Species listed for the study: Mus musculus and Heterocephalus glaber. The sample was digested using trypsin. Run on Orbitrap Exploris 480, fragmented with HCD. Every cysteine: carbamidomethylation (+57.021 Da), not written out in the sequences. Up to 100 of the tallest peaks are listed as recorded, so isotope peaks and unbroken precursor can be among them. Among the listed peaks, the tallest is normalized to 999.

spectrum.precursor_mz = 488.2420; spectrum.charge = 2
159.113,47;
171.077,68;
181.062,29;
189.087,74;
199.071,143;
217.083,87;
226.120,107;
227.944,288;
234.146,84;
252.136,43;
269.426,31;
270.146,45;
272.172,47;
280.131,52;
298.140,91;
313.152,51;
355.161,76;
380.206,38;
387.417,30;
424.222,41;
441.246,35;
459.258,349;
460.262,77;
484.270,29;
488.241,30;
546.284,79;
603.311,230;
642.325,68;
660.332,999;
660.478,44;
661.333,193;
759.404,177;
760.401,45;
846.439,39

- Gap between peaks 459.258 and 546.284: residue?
  It works out to 87.026, which fits serine (S) (residue mass 87.032).

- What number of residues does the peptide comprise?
  Residue count: 10.

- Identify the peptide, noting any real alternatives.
  ESVGGSPQSK
Match confidence: 99%

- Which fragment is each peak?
  234.146 y(2) +SK, 459.258 y(4) +PQ, 546.284 y(5) +S, 603.311 y(6) +G, 660.332 y(7) +G, 759.404 y(8) +V, 380.206 y(8)++, 846.439 y(9) +S, 217.083 b(2) +ES, 441.246 y(4)-H2O, 642.325 y(7)-H2O, 199.071 b(2)-H2O, 298.140 b(3)-H2O, 355.161 b(4)-H2O, 189.087 a(2), 488.241 prec++, 226.120 int(PQ), 313.152 int(SPQ), 460.262 y(4) 13C, 661.333 y(7) 13C, 760.401 y(8) 13C

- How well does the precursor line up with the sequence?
  Calculation gives m/z 488.2407, hence an error of +2.6 ppm.

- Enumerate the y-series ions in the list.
  y2, y4, y5, y6, y7, y8 and y9.